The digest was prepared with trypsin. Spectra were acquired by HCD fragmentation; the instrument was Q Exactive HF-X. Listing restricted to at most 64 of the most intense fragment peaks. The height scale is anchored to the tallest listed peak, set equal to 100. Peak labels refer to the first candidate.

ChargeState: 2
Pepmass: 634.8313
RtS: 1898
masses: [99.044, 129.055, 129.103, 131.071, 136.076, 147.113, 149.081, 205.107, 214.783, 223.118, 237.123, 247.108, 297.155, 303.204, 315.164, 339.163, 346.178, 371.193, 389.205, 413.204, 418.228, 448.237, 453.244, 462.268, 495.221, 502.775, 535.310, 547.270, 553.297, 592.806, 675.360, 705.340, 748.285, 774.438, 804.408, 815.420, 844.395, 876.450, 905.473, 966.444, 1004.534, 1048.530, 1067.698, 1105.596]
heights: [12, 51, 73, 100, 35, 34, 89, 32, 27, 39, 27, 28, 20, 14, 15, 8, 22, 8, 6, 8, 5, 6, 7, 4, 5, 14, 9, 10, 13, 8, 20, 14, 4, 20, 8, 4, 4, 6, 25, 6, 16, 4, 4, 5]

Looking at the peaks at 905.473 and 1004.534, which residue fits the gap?
The separation is 99.061, consistent with valine (V) at residue mass 99.068.

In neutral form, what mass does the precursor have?
In daltons, 1267.648, from (m/z − 1.00728) × 2.

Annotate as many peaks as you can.
129.103	y1-H2O
136.076	immonium Y
147.113	y1
237.123	a2
247.108	b2-H2O
303.204	y3
346.178	b3-H2O
418.228	y4
453.244	y8²⁺
495.221	b4
502.775	y9²⁺
547.270	y5
553.297	y10²⁺
675.360	y6
774.438	y7
905.473	y8
966.444	b8
1004.534	y9
1105.596	y10

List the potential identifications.
YTVMVKEDGVK [99%]

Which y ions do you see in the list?
y1, y3, y4, y5, y6, y7, y8, y9 and y10.

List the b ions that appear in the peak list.
b4 and b8.

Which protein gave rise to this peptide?
Proliferation-associated protein 2g4, putative (PF3D7_1428300, Q8ILI2), residues 316 to 326.

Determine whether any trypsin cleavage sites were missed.
Missed sites: 1, after K6.